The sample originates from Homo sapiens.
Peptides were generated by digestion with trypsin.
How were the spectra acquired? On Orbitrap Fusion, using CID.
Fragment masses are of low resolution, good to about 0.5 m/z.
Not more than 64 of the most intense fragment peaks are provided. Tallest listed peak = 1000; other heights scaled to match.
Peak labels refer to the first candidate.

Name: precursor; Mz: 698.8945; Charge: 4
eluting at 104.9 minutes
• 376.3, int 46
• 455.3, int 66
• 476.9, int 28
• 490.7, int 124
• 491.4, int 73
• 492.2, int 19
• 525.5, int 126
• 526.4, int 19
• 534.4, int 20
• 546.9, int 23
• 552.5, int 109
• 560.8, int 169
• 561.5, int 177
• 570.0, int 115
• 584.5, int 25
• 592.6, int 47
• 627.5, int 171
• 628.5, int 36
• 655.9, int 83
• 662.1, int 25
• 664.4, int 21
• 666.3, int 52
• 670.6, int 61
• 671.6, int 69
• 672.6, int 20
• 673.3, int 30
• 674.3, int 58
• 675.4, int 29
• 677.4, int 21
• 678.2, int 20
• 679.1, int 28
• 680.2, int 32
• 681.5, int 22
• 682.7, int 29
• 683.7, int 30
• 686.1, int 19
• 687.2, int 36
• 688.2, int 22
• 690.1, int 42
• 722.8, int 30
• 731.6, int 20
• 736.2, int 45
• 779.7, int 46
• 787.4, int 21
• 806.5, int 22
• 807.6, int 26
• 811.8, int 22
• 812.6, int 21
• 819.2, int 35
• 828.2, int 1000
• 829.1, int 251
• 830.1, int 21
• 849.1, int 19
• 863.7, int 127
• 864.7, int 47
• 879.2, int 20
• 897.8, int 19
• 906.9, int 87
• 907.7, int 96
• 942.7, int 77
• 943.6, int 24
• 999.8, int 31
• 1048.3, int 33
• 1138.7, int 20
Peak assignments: 376.3 = y1 +K[TMT6plex]; 491.4 = y2 +D; 779.7 = y10²⁺; 828.2 = y11²⁺ +P; 552.5 = y11³⁺; 863.7 = y12²⁺ +A; 906.9 = y13²⁺ +S; 942.7 = y14²⁺ +A; 999.8 = y15²⁺ +N; 1048.3 = y16²⁺ +P; 627.5 = b3 +[TMT6plex]-IFH; 1138.7 = b9; 570.0 = b9²⁺; 662.1 = b11²⁺ +PS; 525.5 = b8-H2O²⁺; 628.5 = b3 M+1
Sequence: [TMT6plex]-IFHAPNASAPSSSLSTFK[TMT6plex]DK[TMT6plex] - 0.99
Monoisotopic mass: 2791.5477 Da
Share of listed intensity explained: 49%
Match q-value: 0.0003
Protein: Activity-dependent neuroprotector homeobox protein (ADNP, Q9H2P0)
Residues: 127-146
Species: Homo sapiens
Neutral mass: 2791.549 Da